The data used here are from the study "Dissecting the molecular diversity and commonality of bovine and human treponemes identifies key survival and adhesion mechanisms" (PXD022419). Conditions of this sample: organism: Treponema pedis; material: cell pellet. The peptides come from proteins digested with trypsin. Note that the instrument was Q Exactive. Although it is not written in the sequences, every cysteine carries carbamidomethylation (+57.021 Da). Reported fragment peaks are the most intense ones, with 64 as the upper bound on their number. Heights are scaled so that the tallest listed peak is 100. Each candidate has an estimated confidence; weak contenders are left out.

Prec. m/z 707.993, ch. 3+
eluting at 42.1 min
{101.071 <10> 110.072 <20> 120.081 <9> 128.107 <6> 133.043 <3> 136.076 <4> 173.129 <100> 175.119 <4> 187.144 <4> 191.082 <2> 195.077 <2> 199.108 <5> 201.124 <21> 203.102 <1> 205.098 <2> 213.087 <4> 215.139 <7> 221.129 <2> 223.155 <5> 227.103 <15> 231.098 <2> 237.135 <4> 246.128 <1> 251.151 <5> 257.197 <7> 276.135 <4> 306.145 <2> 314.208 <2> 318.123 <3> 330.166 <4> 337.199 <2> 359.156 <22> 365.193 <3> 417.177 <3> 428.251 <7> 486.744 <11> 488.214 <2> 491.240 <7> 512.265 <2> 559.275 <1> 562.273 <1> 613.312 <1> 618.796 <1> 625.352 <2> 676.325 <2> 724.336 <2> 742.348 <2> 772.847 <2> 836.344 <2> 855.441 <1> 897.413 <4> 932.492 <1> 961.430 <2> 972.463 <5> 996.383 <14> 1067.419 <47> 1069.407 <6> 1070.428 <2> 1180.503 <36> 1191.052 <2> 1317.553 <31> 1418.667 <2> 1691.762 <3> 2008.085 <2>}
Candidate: TVETFGAVHIACCNAGVCR
Match confidence: almost certain, 99%
Formula: C87H140N28O28S3 | Calculated mass: 2120.9554 Da | Cleavages seen: 13 of 18 | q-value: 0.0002 | Source protein: 3-oxoacyl-[acyl-carrier protein] reductase (fabG, S6A3A6) | Residues: 77-95
Peak labels: 110.072 = imm H; 120.081 = imm F; 133.043 = imm C(cam); 173.129 = a2; 175.119 = y1; 201.124 = b2; 203.102 = internal ET-CO; 205.098 = internal FG; 213.087 = internal ET-H2O; 223.155 = internal HI-CO; 231.098 = internal ET; 237.135 = internal VH; 246.128 = y4^2; 251.151 = internal HI; 276.135 = internal FGA; 306.145 = internal TFG; 318.123 = y2-NH3; 330.166 = b3; 365.193 = internal GAVH; 491.240 = y4; 562.273 = y5; 676.325 = y6; 772.847 = y14^2; 836.344 = y7; 961.430 = y17^2; 996.383 = y8; 1067.419 = y9; 1180.503 = y10; 1317.553 = y11; 1691.762 = y15